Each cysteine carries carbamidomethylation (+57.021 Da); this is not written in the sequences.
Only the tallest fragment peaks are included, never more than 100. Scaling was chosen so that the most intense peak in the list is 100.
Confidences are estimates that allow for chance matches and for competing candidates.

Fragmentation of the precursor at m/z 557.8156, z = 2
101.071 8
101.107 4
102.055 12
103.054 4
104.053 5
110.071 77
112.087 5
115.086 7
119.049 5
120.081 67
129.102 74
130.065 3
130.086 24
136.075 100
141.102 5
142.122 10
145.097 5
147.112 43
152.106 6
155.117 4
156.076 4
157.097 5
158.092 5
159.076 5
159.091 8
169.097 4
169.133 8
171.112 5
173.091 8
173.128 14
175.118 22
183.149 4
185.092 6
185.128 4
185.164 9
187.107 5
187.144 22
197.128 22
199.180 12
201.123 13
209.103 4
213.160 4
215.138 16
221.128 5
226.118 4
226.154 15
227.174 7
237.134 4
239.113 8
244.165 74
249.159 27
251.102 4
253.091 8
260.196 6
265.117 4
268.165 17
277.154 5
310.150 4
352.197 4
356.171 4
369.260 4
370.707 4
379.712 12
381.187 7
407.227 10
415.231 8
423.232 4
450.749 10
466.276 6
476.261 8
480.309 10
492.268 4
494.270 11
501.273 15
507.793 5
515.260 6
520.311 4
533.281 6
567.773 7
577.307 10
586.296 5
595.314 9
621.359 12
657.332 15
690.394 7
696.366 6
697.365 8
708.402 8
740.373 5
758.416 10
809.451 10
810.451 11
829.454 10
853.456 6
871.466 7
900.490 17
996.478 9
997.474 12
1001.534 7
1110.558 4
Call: LTAAHTLYPK (prob. 0.90) or LTAAHTIYPK (prob. 0.05)
The sequence fits with Ile and with Leu.
Modifications: none
Molecular formula: C52H83N13O14
Calculated monoisotopic mass: 1113.6182 Da
Precursor error: -1.4 ppm
Bonds covered: 9 of 9
Precursor neutral mass: 1113.617 Da
Order taken from the database: none
Assigned peaks under the best match: 101.107: Imm-K, 110.071: Imm-H, 129.102: y1-H2O, 130.086: y1-NH3, 136.075: Imm-Y, 145.097: internal TA-CO, 147.112: y1, 173.091: internal TA, 187.144: a2, 197.128: b2-H2O, 209.103: internal AH, 215.138: b2, 226.154: y2-H2O, 239.113: internal HT, 244.165: y2, 249.159: internal LY-CO, 268.165: b3-H2O, 277.154: internal LY, 310.150: internal AHT, 352.197: internal HTL, 370.707: y6-H2O(2+), 379.712: y6(2+), 381.187: internal TAAH, 407.227: y3, 415.231: y7(2+), 423.232: internal AHTL, 450.749: y8(2+), 466.276: a5, 476.261: b5-H2O, 492.268: y9-H2O(2+), 494.270: b5, 501.273: y9(2+), 515.260: internal HTLY, 520.311: y4, 577.307: b6-H2O, 595.314: b6, 621.359: y5, 690.394: b7-H2O, 708.402: b7, 758.416: y6, 829.454: y7, 853.456: b8-H2O, 871.466: b8, 900.490: y8, 1001.534: y9

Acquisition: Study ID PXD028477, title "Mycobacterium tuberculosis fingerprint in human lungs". The study's record names Homo sapiens and Mycobacterium tuberculosis H37Rv. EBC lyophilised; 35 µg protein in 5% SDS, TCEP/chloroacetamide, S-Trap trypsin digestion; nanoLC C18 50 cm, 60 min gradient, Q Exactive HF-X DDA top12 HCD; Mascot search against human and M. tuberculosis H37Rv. Protein digestion was performed with trypsin. MS/MS acquired on Q Exactive HF-X.